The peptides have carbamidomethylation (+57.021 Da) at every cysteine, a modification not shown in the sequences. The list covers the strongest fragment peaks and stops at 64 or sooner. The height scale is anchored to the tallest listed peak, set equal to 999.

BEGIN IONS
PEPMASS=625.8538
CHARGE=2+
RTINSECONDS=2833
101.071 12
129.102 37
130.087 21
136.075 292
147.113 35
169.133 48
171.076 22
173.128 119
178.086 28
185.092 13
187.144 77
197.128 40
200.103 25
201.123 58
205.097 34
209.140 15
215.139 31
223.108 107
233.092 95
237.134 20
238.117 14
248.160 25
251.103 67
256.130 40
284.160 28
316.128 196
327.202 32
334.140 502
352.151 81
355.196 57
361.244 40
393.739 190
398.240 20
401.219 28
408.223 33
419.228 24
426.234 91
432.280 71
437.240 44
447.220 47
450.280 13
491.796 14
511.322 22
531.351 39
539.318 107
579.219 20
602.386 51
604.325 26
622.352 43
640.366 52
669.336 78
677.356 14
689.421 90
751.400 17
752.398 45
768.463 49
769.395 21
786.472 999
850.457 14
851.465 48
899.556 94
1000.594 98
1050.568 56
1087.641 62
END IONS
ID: YSTLPSAVALTK, 99%
PTMs: none
Elemental formula: C57H95N13O18
Error: +1.0 ppm
Protein's organism: Sordaria macrospora
Stretches of unproven order: none
Fragment matches:
m/z 129.102: y1-18
m/z 130.087: y1-17
m/z 136.075: immonium Y
m/z 147.113: y1
m/z 185.092: internal PS
m/z 187.144: internal TL-28
m/z 197.128: internal TL-18
m/z 215.139: internal TL
m/z 223.108: a2
m/z 233.092: b2-18
m/z 238.117: internal PSA-18
m/z 248.160: y2
m/z 251.103: b2
m/z 256.130: internal PSA
m/z 334.140: b3-18
m/z 352.151: b3
m/z 355.196: internal PSAV
m/z 361.244: y3
m/z 393.739: y8^2
m/z 426.234: internal PSAVA
m/z 432.280: y4
m/z 447.220: b4-18
m/z 450.280: y9^2
m/z 491.796: y10-18^2
m/z 531.351: y5
m/z 539.318: internal PSAVAL
m/z 602.386: y6
m/z 689.421: y7
m/z 768.463: y8-18
m/z 786.472: y8
m/z 899.556: y9
m/z 1000.594: y10
m/z 1087.641: y11

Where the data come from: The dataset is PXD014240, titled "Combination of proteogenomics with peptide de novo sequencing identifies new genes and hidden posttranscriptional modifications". The biological material was derived from Sordaria macrospora. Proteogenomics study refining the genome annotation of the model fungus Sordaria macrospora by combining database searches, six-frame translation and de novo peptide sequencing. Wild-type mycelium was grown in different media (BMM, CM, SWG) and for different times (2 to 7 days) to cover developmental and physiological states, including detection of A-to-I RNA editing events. The sample: strain: R19027 (wild type); genotype: wild type; genome: PRJNA391581; material: mycelium; time: 7 days; medium: BMM liquid medium; method: trypsin digestion, pH 8. Digestion enzyme: trypsin.